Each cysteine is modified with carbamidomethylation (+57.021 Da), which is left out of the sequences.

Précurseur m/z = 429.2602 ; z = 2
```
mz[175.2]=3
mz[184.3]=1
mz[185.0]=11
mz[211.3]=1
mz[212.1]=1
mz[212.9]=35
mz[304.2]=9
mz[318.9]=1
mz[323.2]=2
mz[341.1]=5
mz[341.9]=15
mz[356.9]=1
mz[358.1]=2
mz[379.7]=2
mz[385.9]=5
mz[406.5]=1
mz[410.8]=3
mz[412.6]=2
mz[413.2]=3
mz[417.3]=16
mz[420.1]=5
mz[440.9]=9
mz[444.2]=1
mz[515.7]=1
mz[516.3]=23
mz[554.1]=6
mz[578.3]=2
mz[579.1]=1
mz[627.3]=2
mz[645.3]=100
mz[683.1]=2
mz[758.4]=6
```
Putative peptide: VLEVIER, probability 0.99
PTMs: none
Formula: C38H68N10O12
Calculated monoisotopic mass: 856.5018 Da
Precursor error: +4.7 ppm
Share of listed intensity explained: 84%
Bonds covered: 6 of 6
Protein match: Catabolite control protein A (C8U37_109115, A0A2T5IKK2)
Location: 40-46
Taxon: Trichococcus patagoniensis
Observed mass: 856.506 Da
Peaks accounted for: 175.2 y1 | 185.0 a2 | 212.9 b2 | 304.2 y2 | 341.9 b3 | 413.2 a4 | 417.3 y3 | 420.1 parent-18^2 | 516.3 y4 | 554.1 b5 | 645.3 y5 | 758.4 y6

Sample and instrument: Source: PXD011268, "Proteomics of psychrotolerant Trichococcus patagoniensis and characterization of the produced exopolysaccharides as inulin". The biological source of the sample is Trichococcus patagoniensis. Sample conditions: strain: DSM 18806T; material: cells; treatment: growth at 0 °C; extract: French press lysate, in-gel tryptic digest; fraction: gel slice c. The digestion used trypsin. Peptides were fragmented with CID and the spectra were recorded on LTQ Orbitrap. The fragment scans are low resolution (about ±0.5 m/z).